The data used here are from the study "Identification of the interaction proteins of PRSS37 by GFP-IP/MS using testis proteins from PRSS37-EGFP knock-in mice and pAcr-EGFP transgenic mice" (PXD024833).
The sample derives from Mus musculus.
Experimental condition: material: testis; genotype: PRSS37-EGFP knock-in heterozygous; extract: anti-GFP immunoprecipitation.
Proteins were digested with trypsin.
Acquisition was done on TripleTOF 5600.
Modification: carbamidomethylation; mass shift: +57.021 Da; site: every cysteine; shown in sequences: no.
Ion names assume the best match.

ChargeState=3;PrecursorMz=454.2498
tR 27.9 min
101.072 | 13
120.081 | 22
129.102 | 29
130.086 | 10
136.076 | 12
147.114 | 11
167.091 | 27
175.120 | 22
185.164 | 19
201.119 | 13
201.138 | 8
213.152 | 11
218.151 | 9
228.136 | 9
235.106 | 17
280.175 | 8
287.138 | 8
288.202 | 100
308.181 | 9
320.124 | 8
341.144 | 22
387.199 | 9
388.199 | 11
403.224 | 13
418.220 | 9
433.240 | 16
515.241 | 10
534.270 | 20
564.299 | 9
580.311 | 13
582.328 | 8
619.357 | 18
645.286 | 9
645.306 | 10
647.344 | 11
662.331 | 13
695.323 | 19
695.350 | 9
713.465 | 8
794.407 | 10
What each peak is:
y2+: 288.202
y1+: 175.120
y4+: 534.270
Imm-Q: 101.072
y3+: 403.224
y5+: 662.331
y5-NH3+: 645.306
b5-H2O+: 582.328
ID: LKQETVQMDIR (99%)
Modified residues: none
Precursor mass error: +7.0 ppm
Matched intensity: 33%
From protein: Intraflagellar transport protein 57 homolog (Ift57, Q8BXG3)
Organism: Mus musculus
Observed mass: 1359.728 Da
Stretches of unproven order: L1-V6